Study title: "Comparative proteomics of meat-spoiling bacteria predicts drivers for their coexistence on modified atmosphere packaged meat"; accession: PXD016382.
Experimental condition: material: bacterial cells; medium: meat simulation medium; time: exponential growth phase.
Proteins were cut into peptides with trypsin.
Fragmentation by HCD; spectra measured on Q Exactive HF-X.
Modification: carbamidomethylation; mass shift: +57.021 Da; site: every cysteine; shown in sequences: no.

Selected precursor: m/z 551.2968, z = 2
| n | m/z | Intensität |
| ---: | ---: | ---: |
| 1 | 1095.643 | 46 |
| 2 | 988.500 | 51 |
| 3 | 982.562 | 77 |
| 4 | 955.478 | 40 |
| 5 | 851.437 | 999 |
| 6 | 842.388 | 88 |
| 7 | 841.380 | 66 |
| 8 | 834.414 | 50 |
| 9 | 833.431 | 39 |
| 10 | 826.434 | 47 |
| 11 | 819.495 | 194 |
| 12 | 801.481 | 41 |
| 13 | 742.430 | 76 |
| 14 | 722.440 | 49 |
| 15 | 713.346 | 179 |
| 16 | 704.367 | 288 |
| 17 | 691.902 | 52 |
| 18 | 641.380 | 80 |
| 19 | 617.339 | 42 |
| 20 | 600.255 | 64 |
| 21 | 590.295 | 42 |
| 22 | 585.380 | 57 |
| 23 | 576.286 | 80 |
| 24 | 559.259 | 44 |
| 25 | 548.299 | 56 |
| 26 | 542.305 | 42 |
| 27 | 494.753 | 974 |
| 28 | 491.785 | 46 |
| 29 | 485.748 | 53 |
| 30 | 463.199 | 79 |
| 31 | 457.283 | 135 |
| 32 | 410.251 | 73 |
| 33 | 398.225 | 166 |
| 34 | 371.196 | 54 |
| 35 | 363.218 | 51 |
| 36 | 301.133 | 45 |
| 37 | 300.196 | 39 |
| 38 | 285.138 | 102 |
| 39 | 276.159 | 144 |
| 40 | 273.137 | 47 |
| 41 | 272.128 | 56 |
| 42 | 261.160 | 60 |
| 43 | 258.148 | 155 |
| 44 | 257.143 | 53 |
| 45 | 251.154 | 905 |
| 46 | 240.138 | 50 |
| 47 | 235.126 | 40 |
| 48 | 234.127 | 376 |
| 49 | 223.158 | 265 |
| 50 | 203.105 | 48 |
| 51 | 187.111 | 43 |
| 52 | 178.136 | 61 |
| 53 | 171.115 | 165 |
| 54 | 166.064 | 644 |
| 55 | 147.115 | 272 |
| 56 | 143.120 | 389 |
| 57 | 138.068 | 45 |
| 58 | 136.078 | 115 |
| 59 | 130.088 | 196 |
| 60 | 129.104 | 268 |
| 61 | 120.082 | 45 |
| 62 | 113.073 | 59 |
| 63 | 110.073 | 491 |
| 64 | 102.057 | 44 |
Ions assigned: 102.057 = Imm-E; 110.073 = Imm-H; 120.082 = Imm-F; 129.104 = y1-H2O; 130.088 = y1-NH3; 147.115 = y1; 223.158 = a2; 234.127 = b4-H2O++; 251.154 = b2; 257.143 = int HF-CO; 258.148 = y2-H2O; 276.159 = y2; 285.138 = int HF; 398.225 = b3; 463.199 = int FSNN; 485.748 = y8-H2O++; 494.753 = y8++; 617.339 = y5; 704.367 = y6; 713.346 = b6; 826.434 = b7; 833.431 = y7-H2O; 834.414 = y7-NH3; 851.437 = y7; 955.478 = b8; 988.500 = y8
Match: IHFSNNIEK (99%)
Formula: C49H76N14O15; Calculated mass: 1100.5615 Da; Precursor error: +16.0 ppm; Precursor neutral mass: 1100.579 Da; Order taken from the database: none